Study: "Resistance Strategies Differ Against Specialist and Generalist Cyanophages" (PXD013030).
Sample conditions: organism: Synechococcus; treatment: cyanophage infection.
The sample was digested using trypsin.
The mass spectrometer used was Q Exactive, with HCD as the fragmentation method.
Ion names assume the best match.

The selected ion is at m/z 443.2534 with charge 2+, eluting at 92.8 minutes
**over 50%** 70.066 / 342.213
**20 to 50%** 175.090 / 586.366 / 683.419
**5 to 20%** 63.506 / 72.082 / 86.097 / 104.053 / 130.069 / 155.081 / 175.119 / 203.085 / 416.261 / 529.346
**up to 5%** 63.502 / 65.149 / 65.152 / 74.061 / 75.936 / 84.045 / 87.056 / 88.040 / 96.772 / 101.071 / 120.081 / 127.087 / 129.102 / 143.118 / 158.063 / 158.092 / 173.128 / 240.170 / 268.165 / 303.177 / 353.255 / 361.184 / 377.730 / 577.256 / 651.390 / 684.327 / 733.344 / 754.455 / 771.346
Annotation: y6++ at 342.213; imm P at 70.066; y5+ at 586.366; y6+ at 683.419; a2+ at 175.090; imm L/I at 86.097; int PG at 155.081; y3+ at 416.261; imm M at 104.053; b2+ at 203.085; y1+ at 175.119; y4+ at 529.346; int PGI at 268.165; y2+ at 303.177; int PG-CO at 127.087; y7+ at 754.455; imm Q at 101.071; imm Q-NH3 at 84.045; y1-NH3+ at 158.092; y7++ at 377.730
Best hit: MAPGIIQR (0.99)
Backbone bonds with an ion: 7 of 7
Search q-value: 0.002
Specificity: one end was not made by the enzyme
Order not fixed by the main ion series: none